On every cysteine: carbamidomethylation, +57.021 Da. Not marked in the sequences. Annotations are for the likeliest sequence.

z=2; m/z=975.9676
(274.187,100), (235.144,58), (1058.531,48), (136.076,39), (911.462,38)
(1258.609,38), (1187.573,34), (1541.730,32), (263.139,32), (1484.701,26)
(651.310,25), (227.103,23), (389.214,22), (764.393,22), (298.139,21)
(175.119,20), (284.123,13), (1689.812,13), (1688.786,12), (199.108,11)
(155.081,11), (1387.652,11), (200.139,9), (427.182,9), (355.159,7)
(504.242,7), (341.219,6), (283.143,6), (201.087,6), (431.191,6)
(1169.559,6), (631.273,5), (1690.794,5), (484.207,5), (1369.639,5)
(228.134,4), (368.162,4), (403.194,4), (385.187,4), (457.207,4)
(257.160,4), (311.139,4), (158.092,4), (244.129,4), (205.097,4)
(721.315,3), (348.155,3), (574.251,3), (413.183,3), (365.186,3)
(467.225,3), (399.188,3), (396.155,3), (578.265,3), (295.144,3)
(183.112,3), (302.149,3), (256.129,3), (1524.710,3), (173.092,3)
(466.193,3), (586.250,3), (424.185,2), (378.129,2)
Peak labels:
175.12  y1 +R
274.19  y2 +V
389.21  y3 +D
504.24  y4 +D
651.31  y5 +F
764.39  y6 +I
911.46  y7 +F
1058.53  y8 +F
1187.57  y9 +E
1258.61  y10 +A
1387.65  y11 +E
1484.70  y12 +P
1541.73  y13 +G
1688.79  y14 +F
263.14  b2 +VY
467.23  b4 +FG
158.09  y1-NH3
257.16  y2-NH3
1169.56  y9-H2O
1369.64  y11-H2O
1524.71  y13-NH3
235.14  a2
155.08  int. GP
173.09  int. EA-CO
199.11  int. PE-CO
201.09  int. EA
205.10  int. FG
227.10  int. PE
283.14  int. YF-CO
284.12  int. GPE
295.14  int. FF
298.14  int. PEA
302.15  int. FGP
311.14  int. YF
348.16  int. AEF
355.16  int. GPEA
368.16  int. YFG
378.13  int. FDD
424.19  int. EFF
427.18  int. PEAE
431.19  int. FGPE
574.25  int. PEAEF
721.32  int. PEAEFF
136.08  imm Y
Proposed peptide: VYFGPEAEFFIFDDVR
Probability correct: 99%
Modified residues: none
Calculated monoisotopic mass: 1949.9200 Da
Precursor error: +0.3 ppm
Bond coverage: 14 of 15
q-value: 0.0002
Neutral mass: 1949.921 Da
Order taken from the database: V1-Y2

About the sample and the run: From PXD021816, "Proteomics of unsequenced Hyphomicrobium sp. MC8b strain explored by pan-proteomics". Sample: Hyphomicrobium sp. MC8b. Experimental condition: strain: MC8b; material: cells; medium: mineral minimal medium; time: exponential phase; genome: PRJEB40967. The digesting enzyme was trypsin. Measurements were performed with Q Exactive HF as the instrument.